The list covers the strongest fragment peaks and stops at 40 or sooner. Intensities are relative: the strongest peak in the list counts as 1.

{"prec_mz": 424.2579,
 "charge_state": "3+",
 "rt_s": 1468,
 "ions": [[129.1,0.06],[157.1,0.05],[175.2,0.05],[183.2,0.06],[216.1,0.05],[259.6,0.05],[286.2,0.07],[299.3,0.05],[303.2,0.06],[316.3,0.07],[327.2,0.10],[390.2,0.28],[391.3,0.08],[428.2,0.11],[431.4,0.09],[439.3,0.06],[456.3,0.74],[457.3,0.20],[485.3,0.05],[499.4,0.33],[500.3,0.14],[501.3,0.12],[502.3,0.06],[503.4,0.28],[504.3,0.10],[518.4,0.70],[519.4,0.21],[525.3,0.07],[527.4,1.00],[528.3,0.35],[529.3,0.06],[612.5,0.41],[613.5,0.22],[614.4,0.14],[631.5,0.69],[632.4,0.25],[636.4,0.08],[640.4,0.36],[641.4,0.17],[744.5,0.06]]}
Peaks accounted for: 303.2 (y2 +RK), 431.4 (y3 +Q), 216.1 (y3^2+), 518.4 (y4 +S), 259.6 (y4^2+), 631.5 (y5 +L), 316.3 (y5^2+), 744.5 (y6 +I), 327.2 (b3 +RGL), 456.3 (b4 +E), 527.4 (b5 +A), 640.4 (b6 +I), 286.2 (y2-17), 439.3 (b4-17), 299.3 (a3), 428.2 (a4), 457.3 (b4 M+1), 519.4 (y4 M+1), 528.3 (b5 M+1), 632.4 (y5 M+1), 641.4 (b6 M+1)
Match: RGLEAILSQRK (firm)
Calculated mass: 1269.7517 Da
Precursor mass error: +0.1 ppm
Bonds covered: 7 of 10
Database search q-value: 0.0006
From protein: 30S ribosomal protein S15 (CHLRE_06g264300v5, A8HWZ8)
Position in protein: 89-99
Residues the ladder does not order: R1-L3, R10-K11

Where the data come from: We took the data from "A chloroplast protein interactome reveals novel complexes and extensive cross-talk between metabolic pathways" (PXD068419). The sample comes from Chlamydomonas reinhardtii. Sample details: material: cells; genotype: expressing Venus-3xFLAG-tagged chloroplast protein; treatment: anti-FLAG affinity purification; medium: TP medium, air bubbling, 150 umol photons m-2 s-1 light; extract: FLAG pull-down eluate, in-gel tryptic digest. Digestion was done with trypsin. Analysis was carried out on Orbitrap Fusion Lumos. The fragment scans are low resolution (about ±0.5 m/z).